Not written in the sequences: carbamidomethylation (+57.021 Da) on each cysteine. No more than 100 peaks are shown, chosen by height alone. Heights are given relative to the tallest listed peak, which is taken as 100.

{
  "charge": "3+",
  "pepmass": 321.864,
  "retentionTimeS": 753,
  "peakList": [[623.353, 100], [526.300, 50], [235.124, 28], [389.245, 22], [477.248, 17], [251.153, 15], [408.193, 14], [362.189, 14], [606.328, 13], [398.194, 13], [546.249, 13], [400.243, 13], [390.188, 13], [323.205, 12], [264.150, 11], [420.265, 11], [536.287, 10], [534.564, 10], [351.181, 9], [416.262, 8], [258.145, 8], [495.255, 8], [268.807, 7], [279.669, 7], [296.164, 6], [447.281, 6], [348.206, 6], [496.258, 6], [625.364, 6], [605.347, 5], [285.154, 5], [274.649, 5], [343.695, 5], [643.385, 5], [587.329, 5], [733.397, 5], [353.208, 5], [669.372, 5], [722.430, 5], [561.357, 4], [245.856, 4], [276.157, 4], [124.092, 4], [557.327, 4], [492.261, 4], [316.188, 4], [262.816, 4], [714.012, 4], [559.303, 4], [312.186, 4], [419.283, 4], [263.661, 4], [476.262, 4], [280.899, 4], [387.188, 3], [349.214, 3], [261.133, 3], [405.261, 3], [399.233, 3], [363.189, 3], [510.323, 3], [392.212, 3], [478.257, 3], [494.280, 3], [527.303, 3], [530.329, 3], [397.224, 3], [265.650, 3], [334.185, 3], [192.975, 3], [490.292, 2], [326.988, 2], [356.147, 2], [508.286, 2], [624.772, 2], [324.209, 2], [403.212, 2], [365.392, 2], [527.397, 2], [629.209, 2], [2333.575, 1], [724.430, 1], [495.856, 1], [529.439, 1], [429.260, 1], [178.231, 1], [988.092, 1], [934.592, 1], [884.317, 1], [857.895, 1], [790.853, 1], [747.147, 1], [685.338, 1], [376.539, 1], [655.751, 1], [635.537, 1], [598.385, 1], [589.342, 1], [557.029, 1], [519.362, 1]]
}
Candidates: {"QLVPHLEK": 0.90}
Molecular formula: C44H74N12O12
Monoisotopic mass: 962.5549 Da
Explained intensity: 41%
Backbone bonds with an ion: 5 of 7
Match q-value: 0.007
Observed mass: 962.570 Da
Order taken from the database: Q1-L2, E7-K8
Fragment assignments: y2-H2O+ at 258.145 | y2+ at 276.157 | y5++ at 312.186 | parent-NH3+++ at 316.188 | int PHL at 348.206 | y6-NH3++ at 353.208 | y3+ at 389.245 | b4-H2O+ at 420.265 | int PHLE at 477.248 | y4-H2O+ at 508.286 | y4+ at 526.300 | y4+ isotope at 527.303 | b5-H2O+ at 557.327 | y5-H2O+ at 605.347 | y5-NH3+ at 606.328 | y5+ at 623.353 | y6+ at 722.430

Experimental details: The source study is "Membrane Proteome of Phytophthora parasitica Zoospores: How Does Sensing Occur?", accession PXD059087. The sample comes from Phytophthora nicotianae. The sample: material: zoospore flagella membrane fraction; time: zoospore stage; medium: V8 liquid medium, then 2% water agar for 7 days, zoospores released in water; extract: membrane-enriched (Mem-PER), SDS-PAGE gel band in-gel tryptic digest. Proteins were subjected to digestion with trypsin. Instrument = timsTOF Pro.